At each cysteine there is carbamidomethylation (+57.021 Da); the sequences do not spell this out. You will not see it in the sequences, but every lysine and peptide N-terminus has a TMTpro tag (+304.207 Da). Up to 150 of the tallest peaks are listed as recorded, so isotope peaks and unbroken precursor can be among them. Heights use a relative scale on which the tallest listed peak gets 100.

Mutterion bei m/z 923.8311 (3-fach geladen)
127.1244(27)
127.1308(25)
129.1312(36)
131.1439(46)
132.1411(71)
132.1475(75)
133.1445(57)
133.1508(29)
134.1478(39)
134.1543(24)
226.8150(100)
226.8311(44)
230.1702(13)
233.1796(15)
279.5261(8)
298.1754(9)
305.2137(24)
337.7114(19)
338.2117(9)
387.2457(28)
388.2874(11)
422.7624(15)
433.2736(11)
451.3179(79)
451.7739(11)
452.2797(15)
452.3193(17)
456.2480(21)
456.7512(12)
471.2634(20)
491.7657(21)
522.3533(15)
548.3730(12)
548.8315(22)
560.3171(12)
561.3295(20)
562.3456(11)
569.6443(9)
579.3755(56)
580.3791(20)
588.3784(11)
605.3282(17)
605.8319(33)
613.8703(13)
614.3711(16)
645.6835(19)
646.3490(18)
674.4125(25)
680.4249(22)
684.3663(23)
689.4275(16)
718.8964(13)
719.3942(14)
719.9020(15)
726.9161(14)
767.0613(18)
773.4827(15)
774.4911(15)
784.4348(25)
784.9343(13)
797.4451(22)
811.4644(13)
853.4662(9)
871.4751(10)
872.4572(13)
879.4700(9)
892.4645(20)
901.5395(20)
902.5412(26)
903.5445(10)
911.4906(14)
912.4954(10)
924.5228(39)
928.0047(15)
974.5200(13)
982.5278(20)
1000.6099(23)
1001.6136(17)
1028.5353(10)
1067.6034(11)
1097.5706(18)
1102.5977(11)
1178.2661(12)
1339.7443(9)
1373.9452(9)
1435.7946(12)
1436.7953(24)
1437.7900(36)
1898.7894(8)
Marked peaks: 451.32 y(1); 522.35 y(2); 579.38 y(3); 680.42 y(4); 811.46 y(5); 974.52 y(6); 684.37 b(5); 797.45 b(6); 911.49 b(8); 982.53 b(9); 562.35 y(3)-NH3; 305.21 cleaved tag; 127.12 tag reporter; 127.13 tag reporter; 129.13 tag reporter; 131.14 tag reporter; 132.14 tag reporter; 132.15 tag reporter; 133.14 tag reporter; 133.15 tag reporter; 134.15 tag reporter; 134.15 tag reporter; 452.32 y(1) iso1; 580.38 y(3) iso1; 912.50 b(8) iso1
Interpretation: GPD(-18.01)GALGGANLGTSDLLYMTGAK (0.35); alternatively anything else (0.65)

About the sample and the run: Protease: trypsin. Run on Orbitrap Fusion Lumos.